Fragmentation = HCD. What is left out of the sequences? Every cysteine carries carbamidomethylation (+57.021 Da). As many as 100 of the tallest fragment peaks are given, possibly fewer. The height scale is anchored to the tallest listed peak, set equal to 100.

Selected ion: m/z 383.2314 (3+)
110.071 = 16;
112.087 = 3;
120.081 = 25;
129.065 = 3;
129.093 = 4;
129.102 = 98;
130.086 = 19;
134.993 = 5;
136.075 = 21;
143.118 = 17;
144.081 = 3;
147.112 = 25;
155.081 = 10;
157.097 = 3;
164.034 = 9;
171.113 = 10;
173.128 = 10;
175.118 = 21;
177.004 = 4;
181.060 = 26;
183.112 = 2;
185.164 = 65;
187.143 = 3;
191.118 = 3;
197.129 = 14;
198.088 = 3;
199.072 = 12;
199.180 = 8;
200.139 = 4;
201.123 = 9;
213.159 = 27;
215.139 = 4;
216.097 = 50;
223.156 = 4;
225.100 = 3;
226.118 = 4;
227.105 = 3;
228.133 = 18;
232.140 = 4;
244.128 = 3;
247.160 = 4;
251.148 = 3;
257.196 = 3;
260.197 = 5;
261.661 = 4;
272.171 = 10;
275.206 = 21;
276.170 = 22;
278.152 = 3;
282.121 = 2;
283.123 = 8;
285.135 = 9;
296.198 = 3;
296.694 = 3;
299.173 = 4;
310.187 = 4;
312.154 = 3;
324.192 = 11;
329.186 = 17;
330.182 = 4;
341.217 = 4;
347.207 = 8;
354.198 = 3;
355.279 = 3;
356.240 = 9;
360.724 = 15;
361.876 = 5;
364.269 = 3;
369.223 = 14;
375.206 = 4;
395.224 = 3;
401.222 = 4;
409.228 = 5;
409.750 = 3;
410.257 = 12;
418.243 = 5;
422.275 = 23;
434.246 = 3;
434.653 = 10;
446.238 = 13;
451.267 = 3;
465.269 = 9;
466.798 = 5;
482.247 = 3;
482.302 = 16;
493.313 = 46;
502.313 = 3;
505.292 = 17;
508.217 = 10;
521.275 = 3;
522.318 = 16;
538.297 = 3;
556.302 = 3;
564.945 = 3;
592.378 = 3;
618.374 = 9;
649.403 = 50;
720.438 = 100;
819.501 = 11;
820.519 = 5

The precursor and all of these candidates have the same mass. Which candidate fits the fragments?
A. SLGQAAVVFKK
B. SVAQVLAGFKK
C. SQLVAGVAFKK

The answer is C. Matching the b and y ions to the spectrum gives 4 for A, 3 for B and 16 for C.

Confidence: high, 99%
Peak annotations:
mz,ion
120.081,imm(F)
129.102,y1-H2O
130.086,y1-NH3
147.112,y1
198.088,b2-H2O
199.072,b2-NH3
216.097,b2
228.133,internal VAG
247.160,y4²⁺
257.196,y2-H2O
275.206,y2
296.694,y5²⁺
299.173,internal AGVA
312.154,b3-NH3
329.186,b3
341.217,internal QLV
347.207,internal AFK
360.724,y7²⁺
410.257,y8²⁺
422.275,y3
466.798,y9²⁺
493.313,y4
522.318,y10-NH3²⁺
538.297,b6-H2O
556.302,b6
592.378,y5
649.403,y6
720.438,y7
819.501,y8